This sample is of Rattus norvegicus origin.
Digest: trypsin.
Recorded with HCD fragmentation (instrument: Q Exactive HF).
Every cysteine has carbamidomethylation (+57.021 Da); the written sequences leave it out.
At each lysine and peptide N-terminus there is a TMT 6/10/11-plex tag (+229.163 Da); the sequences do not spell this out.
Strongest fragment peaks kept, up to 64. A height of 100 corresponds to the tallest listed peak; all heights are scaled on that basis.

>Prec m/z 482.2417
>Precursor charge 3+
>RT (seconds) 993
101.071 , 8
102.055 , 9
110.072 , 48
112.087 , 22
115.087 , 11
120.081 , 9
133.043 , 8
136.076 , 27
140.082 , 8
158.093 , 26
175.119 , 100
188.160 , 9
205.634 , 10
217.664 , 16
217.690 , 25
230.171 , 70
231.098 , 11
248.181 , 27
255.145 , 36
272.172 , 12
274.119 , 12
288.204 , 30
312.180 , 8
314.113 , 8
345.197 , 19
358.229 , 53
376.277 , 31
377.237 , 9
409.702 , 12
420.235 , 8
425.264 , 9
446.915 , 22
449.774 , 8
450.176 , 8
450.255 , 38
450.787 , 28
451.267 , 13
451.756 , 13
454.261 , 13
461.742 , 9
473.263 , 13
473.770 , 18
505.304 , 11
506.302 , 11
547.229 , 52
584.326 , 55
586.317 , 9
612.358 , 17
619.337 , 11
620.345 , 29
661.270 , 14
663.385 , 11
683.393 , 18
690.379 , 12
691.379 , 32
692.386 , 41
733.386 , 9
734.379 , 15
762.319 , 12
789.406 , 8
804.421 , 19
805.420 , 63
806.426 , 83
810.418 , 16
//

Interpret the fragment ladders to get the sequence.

Precursor m/z 482.2417 at 3+ works out to 1443.703 Da neutral mass.

y series, read from the C-terminus, starting from water plus a proton (19.018):
y1 175.119: +156.101 = R
y3 450.176: +275.057 = a gap that could be C(+57.02) + D
y4 547.229: +97.053 = P
y5 661.270: +114.041 = N
y6 762.319: +101.049 = T
Taking the last y ion from MH+ leaves 682.39 = residues left unassigned

b series | from N-terminus | start H+ (1.007):
b1 358.229: +357.222 = Q with the terminal +229.16
b3 584.326: +226.097 = a gap that could be E + P
b4 683.393: +99.067 = V

That gives Q(226.097 Da)VTNP(275.057 Da)R; these steps do not settle the rest.

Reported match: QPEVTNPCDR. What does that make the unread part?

- PE: calculated 226.095, observed 226.097
- C[+57.0215]D: calculated 275.058, observed 275.057
Its calculated mass is 1443.698 Da, and the precursor gives 1443.703.

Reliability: 99%
Peak assignments: 101.071 [imm(Q)]; 102.055 [imm(E)]; 112.087 [imm(R-NH3)]; 133.043 [imm(C(cam))]; 158.093 [y1-NH3]; 175.119 [y1]; 230.171 [whole tag]; 274.119 [y4 2+]; 358.229 [b1]; 450.176 [y3]; 547.229 [y4]; 584.326 [b3]; 661.270 [y5]; 683.393 [b4]; 762.319 [y6]